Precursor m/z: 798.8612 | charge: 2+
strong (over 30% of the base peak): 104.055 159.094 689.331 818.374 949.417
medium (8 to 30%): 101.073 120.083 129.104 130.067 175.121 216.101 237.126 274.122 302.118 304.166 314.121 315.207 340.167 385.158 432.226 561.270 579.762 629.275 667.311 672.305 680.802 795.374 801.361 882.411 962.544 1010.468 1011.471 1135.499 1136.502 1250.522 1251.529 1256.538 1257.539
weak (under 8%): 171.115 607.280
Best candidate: EKMHNASTMAGMAFA
Match confidence: 50%
Other possibilities: none of these (50%)
Observed mass: 1595.708 Da
Marked peaks:
- 237.13: y2
- 579.76: b11++
- 680.80: b13++
- 104.06: Imm-M
- 120.08: Imm-F

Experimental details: Recorded for this sample: material: bacterial cells; medium: meat simulation medium; time: exponential growth phase. The digestion used trypsin. Acquisition: HCD on Q Exactive HF-X.